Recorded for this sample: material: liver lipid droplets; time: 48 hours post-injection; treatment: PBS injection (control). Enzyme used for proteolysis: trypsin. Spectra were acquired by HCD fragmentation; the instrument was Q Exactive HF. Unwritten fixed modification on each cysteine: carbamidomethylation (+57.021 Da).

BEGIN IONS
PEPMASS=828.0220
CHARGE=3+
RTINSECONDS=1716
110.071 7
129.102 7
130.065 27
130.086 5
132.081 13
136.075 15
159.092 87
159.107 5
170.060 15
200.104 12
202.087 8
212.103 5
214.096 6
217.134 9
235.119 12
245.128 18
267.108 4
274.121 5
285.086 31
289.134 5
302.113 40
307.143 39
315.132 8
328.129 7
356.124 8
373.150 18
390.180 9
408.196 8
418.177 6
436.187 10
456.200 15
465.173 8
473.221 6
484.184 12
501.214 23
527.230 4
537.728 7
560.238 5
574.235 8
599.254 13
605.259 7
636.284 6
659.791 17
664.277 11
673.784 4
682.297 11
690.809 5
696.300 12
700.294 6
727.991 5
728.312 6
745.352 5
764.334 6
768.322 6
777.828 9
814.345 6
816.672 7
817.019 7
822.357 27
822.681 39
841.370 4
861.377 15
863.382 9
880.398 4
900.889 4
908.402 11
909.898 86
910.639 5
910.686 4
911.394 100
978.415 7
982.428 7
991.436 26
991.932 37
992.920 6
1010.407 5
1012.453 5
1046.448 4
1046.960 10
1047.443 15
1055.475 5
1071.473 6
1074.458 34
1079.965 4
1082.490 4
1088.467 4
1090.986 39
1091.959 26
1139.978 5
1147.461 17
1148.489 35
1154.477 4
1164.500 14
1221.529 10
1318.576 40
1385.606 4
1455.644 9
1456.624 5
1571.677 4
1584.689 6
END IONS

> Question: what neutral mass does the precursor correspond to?
From (m/z − 1.00728) × 3 we get 2481.044 Da.

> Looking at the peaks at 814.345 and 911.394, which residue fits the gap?
The peaks are 97.049 apart, matching proline (P) with residue mass 97.053.

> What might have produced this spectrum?
* WDAQYPHEHPFYPNTYECK | 0.99

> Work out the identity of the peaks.
911.394: y7
159.092: imm W
909.898: y14++
1318.576: y10
302.113: b2
1090.986: y17++
307.143: y2
991.932: y15++ iso1
1148.489: y18++
1074.458: y8
822.357: precursor-NH3+++
991.436: y15++
501.214: b4
373.150: b3
245.128: int. PF
659.791: y10++
1147.461: b9-NH3
136.075: imm Y
456.200: y7++
861.377: y13++
1164.500: b9
599.254: y4
200.104: int. AQ
484.184: b4-NH3
235.119: int. PH
696.300: b11-NH3++
682.297: y5-H2O
664.277: b5
1046.960: y16-NH3++
436.187: y3
1221.529: y9
1455.644: y11
217.134: int. PF-CO
777.828: b12-NH3++
408.196: int. PFY
315.132: int. DAQ
574.235: b9-NH3++
605.259: int. PNTYE
110.071: imm H
129.102: y1-H2O
537.728: y8++
982.428: y15-H2O++
418.177: y3-H2O
700.294: y5
1584.689: y12
728.312: y11++
814.345: y6
636.284: a5
1010.407: b8-NH3
212.103: int. PN
274.121: a2
130.086: y1-NH3
1139.978: y18-NH3++
1055.475: y16++
289.134: y2-H2O
1079.965: b17-NH3++
900.889: y14-H2O++
527.230: int. YPHE
267.108: int. HE
1088.467: b17++
1571.677: b12
1046.448: y16-H2O++

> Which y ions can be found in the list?
y2, y3, y4, y5, y6, y7, y8, y9, y10, y11, y12, y13, y14, y15, y16, y17 and y18.

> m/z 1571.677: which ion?
The identity of the m/z 1571.677 peak is b12: the first 12 residues (WDAQYPHEHPFY), charge 1+.